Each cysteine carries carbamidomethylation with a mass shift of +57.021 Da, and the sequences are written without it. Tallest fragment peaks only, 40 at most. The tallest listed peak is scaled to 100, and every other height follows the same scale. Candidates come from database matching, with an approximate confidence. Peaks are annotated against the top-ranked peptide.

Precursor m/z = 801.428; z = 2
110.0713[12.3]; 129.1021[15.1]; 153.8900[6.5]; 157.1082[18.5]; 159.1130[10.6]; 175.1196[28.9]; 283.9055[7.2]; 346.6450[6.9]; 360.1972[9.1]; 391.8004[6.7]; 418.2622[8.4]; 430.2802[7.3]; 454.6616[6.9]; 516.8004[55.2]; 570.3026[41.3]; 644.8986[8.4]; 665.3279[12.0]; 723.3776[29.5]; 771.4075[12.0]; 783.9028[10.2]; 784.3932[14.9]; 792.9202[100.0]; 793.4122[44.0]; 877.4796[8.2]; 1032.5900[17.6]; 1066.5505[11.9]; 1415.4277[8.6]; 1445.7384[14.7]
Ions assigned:
mz,ion
110.0713,immonium H
157.1082,y1-H2O
175.1196,y1
360.1972,y3
570.3026,y5-H2O
665.3279,b5
723.3776,y12^2
792.9202,precursor-NH3^2
877.4796,b7
1066.5505,y9
1445.7384,y12
Candidate: RHLEEIVHVEQGR
ID confidence: very strong
Molecular formula: C68H112N24O21
Backbone bonds with an ion: 6 of 12
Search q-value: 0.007
Order not fixed by the main ion series: H2-E4, I6-V7, H8-E10, Q11-G12

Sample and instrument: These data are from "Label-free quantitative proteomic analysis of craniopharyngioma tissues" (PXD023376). This sample is of Homo sapiens origin. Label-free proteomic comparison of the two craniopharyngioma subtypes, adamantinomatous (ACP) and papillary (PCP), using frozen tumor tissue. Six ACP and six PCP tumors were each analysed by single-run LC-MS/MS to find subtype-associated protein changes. Experimental condition: material: tumor tissue; clinical group: adamantinomatous craniopharyngioma. The sample was digested using trypsin. Fragment spectra were generated by HCD and measured on Q Exactive Plus.